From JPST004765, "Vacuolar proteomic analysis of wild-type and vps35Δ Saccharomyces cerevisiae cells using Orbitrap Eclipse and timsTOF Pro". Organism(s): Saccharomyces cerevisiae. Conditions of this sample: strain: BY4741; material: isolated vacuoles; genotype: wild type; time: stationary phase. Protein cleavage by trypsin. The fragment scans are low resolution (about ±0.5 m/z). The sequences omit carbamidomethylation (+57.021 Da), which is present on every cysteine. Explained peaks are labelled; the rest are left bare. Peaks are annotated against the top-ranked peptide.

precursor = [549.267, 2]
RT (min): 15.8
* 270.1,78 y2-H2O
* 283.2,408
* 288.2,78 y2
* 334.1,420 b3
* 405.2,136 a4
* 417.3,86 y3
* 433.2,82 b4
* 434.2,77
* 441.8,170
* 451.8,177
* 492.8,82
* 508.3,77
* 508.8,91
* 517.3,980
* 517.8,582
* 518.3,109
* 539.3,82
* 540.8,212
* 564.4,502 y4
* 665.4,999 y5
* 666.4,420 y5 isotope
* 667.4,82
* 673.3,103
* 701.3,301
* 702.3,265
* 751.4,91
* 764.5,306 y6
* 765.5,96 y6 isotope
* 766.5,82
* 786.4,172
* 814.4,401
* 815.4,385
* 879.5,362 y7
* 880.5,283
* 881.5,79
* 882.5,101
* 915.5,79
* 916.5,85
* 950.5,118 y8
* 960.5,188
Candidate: M[Oxidation]ADVTFERL
How sure: high
Modified residues: oxidation on M1; Calculated mass: 1096.5223 Da; Bonds covered: 7 of 8; From protein: Vacuolar protein 8 (VAC8, P39968); Protein positions: 516-524; Species: Saccharomyces cerevisiae; Measured neutral mass: 1096.519 Da